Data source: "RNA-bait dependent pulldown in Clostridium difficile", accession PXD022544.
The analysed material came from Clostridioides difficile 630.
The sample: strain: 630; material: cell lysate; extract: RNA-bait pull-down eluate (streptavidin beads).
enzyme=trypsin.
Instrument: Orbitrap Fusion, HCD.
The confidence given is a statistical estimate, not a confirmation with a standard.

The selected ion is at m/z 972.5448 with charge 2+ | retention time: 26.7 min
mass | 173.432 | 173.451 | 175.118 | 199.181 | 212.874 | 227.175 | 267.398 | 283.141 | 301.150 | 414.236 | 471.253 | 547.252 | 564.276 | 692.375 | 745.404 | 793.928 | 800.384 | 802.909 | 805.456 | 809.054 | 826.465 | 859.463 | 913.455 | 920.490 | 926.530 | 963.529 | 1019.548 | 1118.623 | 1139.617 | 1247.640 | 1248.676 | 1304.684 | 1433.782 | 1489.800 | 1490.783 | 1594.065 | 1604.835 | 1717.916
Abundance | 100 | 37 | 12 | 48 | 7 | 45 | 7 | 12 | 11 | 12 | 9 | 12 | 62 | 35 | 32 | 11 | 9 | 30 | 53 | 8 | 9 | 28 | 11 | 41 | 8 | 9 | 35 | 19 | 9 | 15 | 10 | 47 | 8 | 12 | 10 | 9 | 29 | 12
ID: IILN[Deamidated]GKGEVVDIKPYER, almost certain, 99%
Calculated mass: 1943.0728 Da
Share of listed intensity explained: 72%
Bonds covered: 12 of 16
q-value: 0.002
Protein match: Ribonuclease R (rnr, Q185A2)
Residues: 424-440
Fragment annotation: y(1) (175.12), y(4) (564.28), y(5) (692.38), y(6) (805.46), y(7) (920.49), y(8) (1019.55), y(9) (1118.62), y(10) (1247.64), y(11) (1304.68), y(13) (1489.80), y(13)(2+) (745.40), y(14) (1604.84), y(14)(2+) (802.91), y(15) (1717.92), y(15)(2+) (859.46), b(2) (227.18), b(8) (826.47), b(11) (1139.62), y(4)-NH3 (547.25), y(14)-H2O(2+) (793.93), a(2) (199.18), parent-H2O(2+) (963.53), internal-N[Deamidated]GK (301.15), internal-LN[Deamidated]GK (414.24)